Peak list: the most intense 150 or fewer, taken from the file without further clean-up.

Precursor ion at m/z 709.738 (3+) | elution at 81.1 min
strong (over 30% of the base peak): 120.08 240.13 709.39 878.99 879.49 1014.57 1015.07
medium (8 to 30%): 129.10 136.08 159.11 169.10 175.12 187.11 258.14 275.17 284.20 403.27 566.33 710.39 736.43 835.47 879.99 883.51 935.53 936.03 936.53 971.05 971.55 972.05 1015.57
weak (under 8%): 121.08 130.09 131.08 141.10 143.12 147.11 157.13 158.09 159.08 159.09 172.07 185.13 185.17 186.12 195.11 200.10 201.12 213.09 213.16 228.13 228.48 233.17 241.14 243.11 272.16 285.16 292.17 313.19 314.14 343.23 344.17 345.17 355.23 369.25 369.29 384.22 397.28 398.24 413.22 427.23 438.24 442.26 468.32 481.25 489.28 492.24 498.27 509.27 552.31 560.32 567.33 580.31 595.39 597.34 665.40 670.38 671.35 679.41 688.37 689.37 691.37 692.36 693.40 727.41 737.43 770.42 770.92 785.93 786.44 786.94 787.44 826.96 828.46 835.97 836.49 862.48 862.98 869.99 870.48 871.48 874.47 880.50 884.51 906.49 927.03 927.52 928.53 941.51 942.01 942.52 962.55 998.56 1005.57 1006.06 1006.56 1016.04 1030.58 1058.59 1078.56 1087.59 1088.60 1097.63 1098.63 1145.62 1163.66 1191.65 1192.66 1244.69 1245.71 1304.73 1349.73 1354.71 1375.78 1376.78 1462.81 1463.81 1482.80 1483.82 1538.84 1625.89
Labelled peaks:
  147.11 y1 +K
  275.17 y3 +GA
  403.27 y4 +K
  566.33 y5 +Y
  679.41 y6 +I
  736.43 y7 +G
  883.51 y8 +F
  442.26 y8 2+
  1087.59 y10 +GF
  785.93 y14 2+
  835.47 y15 2+ +V
  878.99 y16 2+ +S
  935.53 y17 2+ +L
  971.05 y18 2+ +A
  1014.57 y19 2+ +S
  187.11 b2 +VS
  258.14 b3 +A
  927.52 b9
  1097.63 b11 +LG
  1244.69 b12 +F
  927.03 b17 2+
  129.10 y1-H2O
  130.09 y1-NH3
  201.12 y2-NH3
  727.41 y13-H2O 2+
  826.96 y15-NH3 2+
  869.99 y16-H2O 2+
  870.48 y16-NH3 2+
  1006.06 y19-NH3 2+
  169.10 b2-H2O
  240.13 b3-H2O
  398.24 b8-NH3 2+
  159.11 a2
  131.08 internal SA-CO
  157.13 internal AL-CO
  159.08 internal SA
  185.13 internal AL
  186.12 internal KG
  272.16 internal SAL
  292.17 internal YK
  120.08 imm(F)
  136.08 imm(Y)
  121.08 imm(F) iso1
  241.14 b3-H2O iso1
  567.33 y5 iso1
  737.43 y7 iso1
  835.97 y15 2+ iso1
  879.49 y16 2+ iso1
  879.99 y16 2+ iso2
  880.50 y16 2+ iso3
  884.51 y8 iso1
  936.03 y17 2+ iso1
  936.53 y17 2+ iso2
  971.55 y18 2+ iso1
  972.05 y18 2+ iso2
  1006.56 y19-NH3 2+ iso1
  1015.07 y19 2+ iso1
  1015.57 y19 2+ iso2
  1088.60 y10 iso1
  1098.63 b11 iso1
What it could be: {"VSALSVVRDLGFFGIYKGAK": "99%"}
PTMs: none | Molecular formula: C100H159N25O26 | Calculated monoisotopic mass: 2126.1888 Da | Matched intensity: 62% | Bonds covered: 16 of 19 | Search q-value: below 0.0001 | Source protein: Electrogenic aspartate/glutamate antiporter SLC25A13, mitochondrial (SLC25A13, Q9UJS0) | Residues: 468-487 | Precursor neutral mass: 2126.192 Da | Order taken from the database: V7-D9, G18-A19

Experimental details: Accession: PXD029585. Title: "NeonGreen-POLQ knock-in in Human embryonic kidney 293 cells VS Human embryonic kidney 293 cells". Taxon: Homo sapiens. Sample conditions: strain: HEK-293T; material: nuclear extract; extract: mNeonGreen-Trap immunoprecipitation. Enzymatic digestion was performed using trypsin. Fragmentation: HCD; instrument: Orbitrap Exploris 480.